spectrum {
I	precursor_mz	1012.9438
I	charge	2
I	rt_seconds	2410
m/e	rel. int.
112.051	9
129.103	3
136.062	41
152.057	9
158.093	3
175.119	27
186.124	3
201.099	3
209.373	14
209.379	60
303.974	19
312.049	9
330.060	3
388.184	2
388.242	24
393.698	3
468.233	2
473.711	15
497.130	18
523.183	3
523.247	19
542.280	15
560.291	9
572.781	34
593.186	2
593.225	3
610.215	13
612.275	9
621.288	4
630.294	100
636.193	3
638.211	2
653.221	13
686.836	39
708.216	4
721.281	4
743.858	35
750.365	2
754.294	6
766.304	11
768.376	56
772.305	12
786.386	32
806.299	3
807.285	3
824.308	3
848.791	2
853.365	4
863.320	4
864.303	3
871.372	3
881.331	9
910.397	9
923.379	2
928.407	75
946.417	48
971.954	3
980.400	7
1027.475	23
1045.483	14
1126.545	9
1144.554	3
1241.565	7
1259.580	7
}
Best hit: GVSGSC(triox)NIDVVC(cam)PEGDGRR
P(correct): 0.90
Mods: trioxidation on C6 and carbamidomethylation on C12
Share of listed intensity explained: 69%
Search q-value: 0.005
Order not shown by the fragments: G1-S5, P13-E14, G15-D16, G17-R18
What each peak is:
129.103  a2
158.093  y1-NH3
175.119  y1
388.184  b5
388.242  y3
523.247  y9++
542.280  y5-H2O
560.291  y5
572.781  y10++
612.275  internal PEGDGR
621.288  y11-H2O++
630.294  y11++
636.193  b7-NH3
653.221  b7
686.836  y12++
743.858  y13++
766.304  b8
768.376  y7-H2O
786.386  y7
863.320  b9-H2O
864.303  b9-NH3
881.331  b9
928.407  y8-H2O
946.417  y8
980.400  b10
1027.475  y9-H2O
1045.483  y9
1126.545  y10-H2O
1144.554  y10
1241.565  y11-H2O
1259.580  y11

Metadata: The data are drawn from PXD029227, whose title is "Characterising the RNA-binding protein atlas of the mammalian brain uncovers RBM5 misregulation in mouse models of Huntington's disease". The sample analysed here came from Mus musculus. Sample conditions: material: brain hemisphere dissociated cells; genotype: wild type (R6/2 littermate); treatment: UV cross-linked (254 nm); extract: oligo(dT) pull-down of RNA-bound peptides; method: Q Exactive HF, C18 nanoLC, DDA. Enzymatic digestion was performed using trypsin. For these spectra the fragmentation method was HCD.